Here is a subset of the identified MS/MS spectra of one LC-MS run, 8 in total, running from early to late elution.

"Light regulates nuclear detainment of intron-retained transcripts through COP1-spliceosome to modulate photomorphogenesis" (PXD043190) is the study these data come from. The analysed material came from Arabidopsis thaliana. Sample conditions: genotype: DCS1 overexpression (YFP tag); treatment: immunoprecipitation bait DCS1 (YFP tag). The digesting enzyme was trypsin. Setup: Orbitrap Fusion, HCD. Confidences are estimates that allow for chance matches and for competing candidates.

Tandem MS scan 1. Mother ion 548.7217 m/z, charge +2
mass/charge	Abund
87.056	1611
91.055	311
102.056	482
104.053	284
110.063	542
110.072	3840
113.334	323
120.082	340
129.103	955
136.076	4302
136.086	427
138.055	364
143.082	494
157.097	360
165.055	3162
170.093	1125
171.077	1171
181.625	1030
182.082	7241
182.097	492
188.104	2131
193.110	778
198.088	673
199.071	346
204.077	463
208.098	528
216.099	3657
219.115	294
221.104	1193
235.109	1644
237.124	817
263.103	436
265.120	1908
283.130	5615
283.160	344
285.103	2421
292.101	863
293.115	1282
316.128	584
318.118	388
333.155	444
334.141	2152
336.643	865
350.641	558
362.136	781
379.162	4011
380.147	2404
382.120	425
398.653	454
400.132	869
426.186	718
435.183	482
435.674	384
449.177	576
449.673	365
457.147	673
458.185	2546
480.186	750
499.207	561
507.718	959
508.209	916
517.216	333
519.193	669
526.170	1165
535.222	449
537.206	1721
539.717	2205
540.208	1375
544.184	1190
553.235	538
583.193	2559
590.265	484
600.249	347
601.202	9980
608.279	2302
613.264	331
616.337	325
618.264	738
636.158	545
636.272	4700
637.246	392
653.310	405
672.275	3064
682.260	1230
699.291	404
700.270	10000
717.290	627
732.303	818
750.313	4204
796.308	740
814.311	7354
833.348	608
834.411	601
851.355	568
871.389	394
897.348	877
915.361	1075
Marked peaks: 182.082 (y1), 283.130 (y2), 285.103 (b2), 400.132 (b3), 457.147 (b4), 544.184 (b5), 601.202 (b6), 700.270 (b7), 350.641 (b7^2+), 814.311 (b8), 915.361 (b9), 458.185 (b9^2+), 265.120 (y2-18), 379.162 (y3-18), 380.147 (y3-17), 221.104 (b2-64), 382.120 (b3-18), 480.186 (b5-64), 526.170 (b5-18), 537.206 (b6-64), 583.193 (b6-18), 292.101 (b6-18^2+), 636.272 (b7-64), 682.260 (b7-18), 750.313 (b8-64), 796.308 (b8-18), 398.653 (b8-18^2+), 897.348 (b9-18), 449.177 (b9-18^2+), 449.673 (b9-17^2+), 672.275 (a7), 539.717 (p-18^2+), 540.208 (p-17^2+), 129.103 (int. GV-28), 157.097 (int. GV), 188.104 (int. NT-28), 198.088 (int. NT-18), 216.099 (int. NT), 87.056 (imm(N)), 104.053 (imm(M)), 110.072 (imm(H)), 136.076 (imm(Y))
Hits: {"HM[+15.9949]DGSGVNTY": "high, 95%"}
Calculated monoisotopic mass: 1095.4291 Da
Bonds covered: 8 of 9
Order not fixed by the main ion series: H1-M2

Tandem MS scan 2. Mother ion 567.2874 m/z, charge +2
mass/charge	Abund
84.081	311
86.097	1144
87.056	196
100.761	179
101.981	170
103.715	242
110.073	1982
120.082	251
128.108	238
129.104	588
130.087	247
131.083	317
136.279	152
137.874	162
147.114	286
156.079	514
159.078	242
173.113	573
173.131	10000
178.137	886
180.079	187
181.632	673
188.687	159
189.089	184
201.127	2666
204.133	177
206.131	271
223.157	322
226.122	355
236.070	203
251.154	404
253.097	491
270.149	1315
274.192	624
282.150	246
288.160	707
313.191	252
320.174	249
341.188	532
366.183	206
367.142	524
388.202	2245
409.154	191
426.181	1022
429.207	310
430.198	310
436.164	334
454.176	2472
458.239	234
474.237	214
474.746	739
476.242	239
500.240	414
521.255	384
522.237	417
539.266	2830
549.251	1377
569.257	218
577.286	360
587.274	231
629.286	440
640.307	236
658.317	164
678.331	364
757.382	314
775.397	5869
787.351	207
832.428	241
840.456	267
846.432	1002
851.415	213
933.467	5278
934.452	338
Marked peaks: 147.114 (y1), 476.242 (y4), 577.286 (y5), 678.331 (y6), 775.397 (y7), 388.202 (y7^2+), 846.432 (y8), 933.467 (y9), 201.127 (b2), 288.160 (b3), 129.104 (y1-18), 130.087 (y1-17), 458.239 (y4-18), 757.382 (y7-18), 270.149 (b3-18), 341.188 (b4-18), 173.131 (a2), 131.083 (int. SA-28), 159.078 (int. SA), 429.207 (int. PTTE), 500.240 (int. PTTEA), 629.286 (int. PTTEAE), 84.081 (imm(K-17)), 86.097 (imm(L/I))
Hits: {"SISAPTTEAEK": "very high, 99%"}
Calculated monoisotopic mass: 1132.5612 Da
Bonds covered: 7 of 10
Order not fixed by the main ion series: S1-I2, E8-E10

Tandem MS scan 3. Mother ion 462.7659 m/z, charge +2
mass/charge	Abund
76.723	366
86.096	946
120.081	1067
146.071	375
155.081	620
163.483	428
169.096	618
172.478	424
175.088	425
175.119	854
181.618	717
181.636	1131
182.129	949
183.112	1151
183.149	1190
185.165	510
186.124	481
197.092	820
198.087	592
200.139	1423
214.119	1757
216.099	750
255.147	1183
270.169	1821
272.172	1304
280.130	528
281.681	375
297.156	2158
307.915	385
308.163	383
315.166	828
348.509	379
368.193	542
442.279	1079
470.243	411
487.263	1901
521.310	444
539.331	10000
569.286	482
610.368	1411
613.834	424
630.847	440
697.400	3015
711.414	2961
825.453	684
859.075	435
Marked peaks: 175.119 (y1), 272.172 (y2), 442.279 (y4), 539.331 (y5), 270.169 (y5^2+), 610.368 (y6), 711.414 (y7), 825.453 (y8), 214.119 (b2), 315.166 (b3), 255.147 (y2-17), 197.092 (b2-17), 297.156 (b3-18), 368.193 (b4-18), 186.124 (a2), 155.081 (int. PG), 169.096 (int. AP), 198.087 (int. NT-18), 216.099 (int. NT), 86.096 (imm(L/I))
Hits: {"VNTAPGIPR": "very high, 99%"}
Calculated monoisotopic mass: 923.5189 Da
Bonds covered: 7 of 8
Order not fixed by the main ion series: G6-I7

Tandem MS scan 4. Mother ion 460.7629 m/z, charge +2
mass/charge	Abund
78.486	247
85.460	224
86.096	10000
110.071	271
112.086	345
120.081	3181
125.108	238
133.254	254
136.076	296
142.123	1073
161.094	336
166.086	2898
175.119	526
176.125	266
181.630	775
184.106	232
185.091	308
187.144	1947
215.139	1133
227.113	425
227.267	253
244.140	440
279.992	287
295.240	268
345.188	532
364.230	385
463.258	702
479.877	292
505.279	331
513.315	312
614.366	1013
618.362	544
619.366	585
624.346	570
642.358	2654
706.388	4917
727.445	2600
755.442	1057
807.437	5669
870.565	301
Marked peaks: 166.086 (y1), 463.258 (y4), 706.388 (y6), 807.437 (y7), 215.139 (b2), 642.358 (b6), 755.442 (b7), 345.188 (y6-17^2+), 624.346 (b6-18), 187.144 (a2), 614.366 (a6), 727.445 (a7), 185.091 (int. PS), 244.140 (int. SR), 86.096 (imm(L/I)), 112.086 (imm(R-17)), 120.081 (imm(F))
Hits: {"ITSRPSIF": "very high, 99%"}
Calculated monoisotopic mass: 919.5127 Da
Bonds covered: 5 of 7
Order not fixed by the main ion series: S3-R4, P5-S6

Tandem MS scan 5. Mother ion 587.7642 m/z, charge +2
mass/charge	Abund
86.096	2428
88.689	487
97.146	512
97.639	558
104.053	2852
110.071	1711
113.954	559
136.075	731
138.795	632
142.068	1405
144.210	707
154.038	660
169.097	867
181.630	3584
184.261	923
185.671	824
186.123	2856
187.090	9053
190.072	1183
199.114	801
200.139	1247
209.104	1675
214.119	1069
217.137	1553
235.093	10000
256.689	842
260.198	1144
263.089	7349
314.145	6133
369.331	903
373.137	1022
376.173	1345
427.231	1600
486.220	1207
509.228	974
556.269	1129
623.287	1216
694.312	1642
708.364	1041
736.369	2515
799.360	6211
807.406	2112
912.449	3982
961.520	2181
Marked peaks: 314.145 (y3), 427.231 (y4), 556.269 (y5), 799.360 (y7), 912.449 (y8), 263.089 (b2), 376.173 (b3), 235.093 (a2), 209.104 (int. HA), 373.137 (int. NEE), 486.220 (int. INEE), 86.096 (imm(L/I)), 104.053 (imm(M)), 110.071 (imm(H))
Hits: {"MMINEELHAS": "very high, 99%"}
Calculated monoisotopic mass: 1173.5158 Da
Bonds covered: 5 of 9
Order not fixed by the main ion series: N4-E5, H8-S10

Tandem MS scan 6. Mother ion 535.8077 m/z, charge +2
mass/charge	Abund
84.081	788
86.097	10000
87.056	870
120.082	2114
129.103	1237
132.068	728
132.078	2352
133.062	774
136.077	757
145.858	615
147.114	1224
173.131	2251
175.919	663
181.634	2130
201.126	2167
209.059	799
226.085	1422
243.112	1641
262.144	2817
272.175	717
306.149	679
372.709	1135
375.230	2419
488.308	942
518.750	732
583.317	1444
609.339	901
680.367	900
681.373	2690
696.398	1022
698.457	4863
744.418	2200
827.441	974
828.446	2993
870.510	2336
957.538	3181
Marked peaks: 147.114 (y1), 262.144 (y2), 375.230 (y3), 488.308 (y4), 698.457 (y6), 870.510 (y8), 957.538 (y9), 201.126 (b2), 583.317 (b6), 696.398 (b7), 129.103 (y1-18), 173.131 (a2), 84.081 (imm(K-17)), 86.097 (imm(L/I))
Hits: {"ISGDPLLIDK": "very high, 99%"}
Calculated monoisotopic mass: 1069.6019 Da
Bonds covered: 7 of 9
Order not fixed by the main ion series: G3-D4, P5-L6

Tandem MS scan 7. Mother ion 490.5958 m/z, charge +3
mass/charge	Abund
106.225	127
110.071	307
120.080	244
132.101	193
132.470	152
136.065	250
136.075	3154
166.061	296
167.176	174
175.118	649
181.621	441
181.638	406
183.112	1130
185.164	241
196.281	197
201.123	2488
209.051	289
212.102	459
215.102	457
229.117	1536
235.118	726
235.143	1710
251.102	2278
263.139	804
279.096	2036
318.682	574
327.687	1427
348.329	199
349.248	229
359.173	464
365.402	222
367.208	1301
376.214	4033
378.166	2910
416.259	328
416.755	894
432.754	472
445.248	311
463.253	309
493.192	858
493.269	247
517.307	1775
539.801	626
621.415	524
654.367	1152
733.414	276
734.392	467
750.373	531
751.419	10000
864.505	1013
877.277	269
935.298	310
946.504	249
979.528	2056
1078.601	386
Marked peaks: 175.118 (y1), 416.259 (y3), 517.307 (y4), 654.367 (y5), 327.687 (y5^2+), 751.419 (y6), 376.214 (y6^2+), 864.505 (y7), 432.754 (y7^2+), 979.528 (y8), 1078.601 (y9), 539.801 (y9^2+), 229.117 (b2), 318.682 (y5-18^2+), 733.414 (y6-18), 734.392 (y6-17), 367.208 (y6-18^2+), 201.123 (a2), 215.102 (int. VD), 235.118 (int. PH), 235.143 (int. YV-28), 251.102 (int. DY-28), 263.139 (int. YV), 279.096 (int. DY), 378.166 (int. DYV), 493.192 (int. DYVD), 110.071 (imm(H)), 136.075 (imm(Y))
Hits: {"LDYVDIPHTQIR": "very high, 99%"}
Calculated monoisotopic mass: 1468.7674 Da
Bonds covered: 9 of 11
Order not fixed by the main ion series: L1-D2, Q10-I11

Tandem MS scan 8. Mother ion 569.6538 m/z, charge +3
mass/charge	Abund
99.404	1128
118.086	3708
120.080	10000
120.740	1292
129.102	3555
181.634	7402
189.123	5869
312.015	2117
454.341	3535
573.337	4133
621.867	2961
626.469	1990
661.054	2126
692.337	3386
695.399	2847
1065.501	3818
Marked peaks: 118.086 (y1), 189.123 (y2), 454.341 (b4), 573.337 (b11^2+), 621.867 (b12^2+), 695.399 (b13^2+), 120.080 (imm(F))
Hits: {"KVLIPVAHGTEPFEAV": "high, 90%"}
Calculated monoisotopic mass: 1705.9403 Da
Bonds covered: 6 of 15
Order not fixed by the main ion series: K1-I4, P5-E11